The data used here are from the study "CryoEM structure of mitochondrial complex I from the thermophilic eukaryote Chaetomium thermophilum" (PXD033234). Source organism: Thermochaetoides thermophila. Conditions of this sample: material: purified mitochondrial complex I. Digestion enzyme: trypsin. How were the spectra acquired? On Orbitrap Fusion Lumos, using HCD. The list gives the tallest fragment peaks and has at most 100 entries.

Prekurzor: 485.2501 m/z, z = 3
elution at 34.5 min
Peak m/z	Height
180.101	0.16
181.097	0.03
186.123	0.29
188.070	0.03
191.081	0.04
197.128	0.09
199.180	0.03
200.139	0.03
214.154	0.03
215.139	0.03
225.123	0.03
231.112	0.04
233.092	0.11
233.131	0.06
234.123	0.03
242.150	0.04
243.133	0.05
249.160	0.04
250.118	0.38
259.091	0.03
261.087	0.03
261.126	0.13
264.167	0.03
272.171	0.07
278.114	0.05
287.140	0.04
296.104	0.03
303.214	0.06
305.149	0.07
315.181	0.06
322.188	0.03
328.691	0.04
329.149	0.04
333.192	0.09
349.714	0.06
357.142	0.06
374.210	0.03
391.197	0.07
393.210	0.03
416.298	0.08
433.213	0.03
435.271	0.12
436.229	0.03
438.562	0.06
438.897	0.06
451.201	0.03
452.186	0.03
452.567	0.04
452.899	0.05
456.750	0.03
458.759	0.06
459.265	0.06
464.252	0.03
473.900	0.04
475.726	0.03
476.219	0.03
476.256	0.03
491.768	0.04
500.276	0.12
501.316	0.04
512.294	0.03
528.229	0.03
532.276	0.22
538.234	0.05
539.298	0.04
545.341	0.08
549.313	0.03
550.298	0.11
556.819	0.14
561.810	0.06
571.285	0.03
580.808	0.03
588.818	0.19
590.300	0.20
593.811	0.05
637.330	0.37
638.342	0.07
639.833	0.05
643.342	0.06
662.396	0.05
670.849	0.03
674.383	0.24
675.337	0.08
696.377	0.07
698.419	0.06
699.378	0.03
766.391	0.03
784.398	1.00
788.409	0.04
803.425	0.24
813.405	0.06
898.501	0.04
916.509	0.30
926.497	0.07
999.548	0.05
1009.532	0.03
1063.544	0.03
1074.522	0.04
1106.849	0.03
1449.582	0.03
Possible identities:
  NYLM[Oxidation]LEEEIRK	0.99
Mods: oxidation on M4
Elemental formula: C63H104N16O21S
Precursor mass error: +0.1 ppm
Matched intensity: 33%
From protein: Mitochondrial import inner membrane translocase subunit TIM50 (CTHT_0074700, G0SI68)
Neutral mass: 1452.728 Da
Marked peaks:
* 200.139 = y3-17^2+
* 250.118 = a2
* 261.087 = b2-17
* 264.167 = y4-18^2+
* 278.114 = b2
* 303.214 = y2
* 328.691 = y5-18^2+
* 374.210 = int LM[Oxidation]L
* 391.197 = b3
* 393.210 = y6-18^2+
* 416.298 = y3
* 458.759 = y7^2+
* 459.265 = y7^2+ M+1
* 500.276 = y8-64^2+
* 532.276 = y8^2+
* 538.234 = b4
* 545.341 = y4
* 556.819 = y9-64^2+
* 588.818 = y9^2+
* 674.383 = y5
* 803.425 = y6
* 898.501 = y7-18
* 916.509 = y7
* 999.548 = y8-64
* 1063.544 = y8
Probable co-eluting peptide: GKFSDLFR (2+), giving b2 186.123, y2 322.188, b3 333.192, y3 435.271, y4 550.298, y5 637.330, y6 784.398